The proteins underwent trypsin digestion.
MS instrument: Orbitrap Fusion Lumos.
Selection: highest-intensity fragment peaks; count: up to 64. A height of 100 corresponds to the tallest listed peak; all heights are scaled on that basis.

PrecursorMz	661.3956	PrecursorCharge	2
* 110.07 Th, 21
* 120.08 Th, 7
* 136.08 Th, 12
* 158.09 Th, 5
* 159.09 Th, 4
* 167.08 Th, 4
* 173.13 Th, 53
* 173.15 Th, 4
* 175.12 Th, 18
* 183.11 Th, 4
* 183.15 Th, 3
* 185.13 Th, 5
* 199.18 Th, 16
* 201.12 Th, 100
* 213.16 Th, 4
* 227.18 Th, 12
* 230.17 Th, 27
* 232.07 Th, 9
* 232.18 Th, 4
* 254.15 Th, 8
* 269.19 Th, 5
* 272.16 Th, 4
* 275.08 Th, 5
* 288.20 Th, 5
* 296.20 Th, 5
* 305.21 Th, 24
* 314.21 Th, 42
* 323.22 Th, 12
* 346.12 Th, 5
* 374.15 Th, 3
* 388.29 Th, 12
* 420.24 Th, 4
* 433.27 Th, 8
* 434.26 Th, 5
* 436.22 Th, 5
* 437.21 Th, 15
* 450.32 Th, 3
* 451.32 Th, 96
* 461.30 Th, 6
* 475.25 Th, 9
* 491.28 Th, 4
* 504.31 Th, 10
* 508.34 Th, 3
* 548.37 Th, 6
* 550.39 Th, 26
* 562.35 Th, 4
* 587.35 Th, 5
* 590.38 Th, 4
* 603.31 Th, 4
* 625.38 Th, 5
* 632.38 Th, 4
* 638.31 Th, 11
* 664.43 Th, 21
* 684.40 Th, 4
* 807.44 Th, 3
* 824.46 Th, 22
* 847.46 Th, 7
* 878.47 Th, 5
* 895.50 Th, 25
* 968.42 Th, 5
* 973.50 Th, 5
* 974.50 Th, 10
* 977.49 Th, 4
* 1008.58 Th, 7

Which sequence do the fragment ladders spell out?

The precursor is at m/z 661.3956, its charge is 2+, and its neutral mass is 1320.777 Da.

The y ions, taken from the C-terminus, build up from water plus a proton (19.018):
y1 451.32: +432.30 = K(+304.21)
y2 550.39: +99.07 = V
y3 664.43: +114.04 = N
y4 824.46: +160.03 = C(+57.02)
y5 895.50: +71.04 = A
y6 1008.58: +113.08 = L/I
Gap between the last y ion and the whole peptide (MH+): 313.20 = a gap, left open

b series, N-terminal end first, starting from the mass of a proton (1.007):
b2 201.12: +200.11 = a gap, perhaps L/I + S, or T + V
b3 314.21: +113.09 = L/I

The steps fix (200.11 Da)LLAC[Carbamidomethyl]NVK[TMTpro], where a mass stands for residues that they leave open. L is written for L/I.

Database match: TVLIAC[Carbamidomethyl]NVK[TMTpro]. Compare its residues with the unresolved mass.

200.11 = TV (calculated 200.116)
Its calculated mass is 1320.776 Da, and the precursor gives 1320.777.

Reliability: 0.99
Marked peaks: {"201.12": "b2+", "451.32": "y1+", "173.13": "a2+", "314.21": "b3+", "550.39": "y2+", "895.50": "y5+", "305.21": "intact tag", "824.46": "y4+", "664.43": "y3+", "199.18": "int(LI-CO)", "227.18": "int(LI)", "232.07": "int(AC[Carbamidomethyl])", "1008.58": "y6+", "346.12": "int(AC[Carbamidomethyl]N)", "296.20": "b3-H2O+", "878.47": "y5-NH3+", "185.13": "int(IA)", "275.08": "int(C[Carbamidomethyl]N)", "213.16": "int(VL)", "183.11": "b2-H2O+", "374.15": "int(C[Carbamidomethyl]NV)", "807.44": "y4-NH3+"}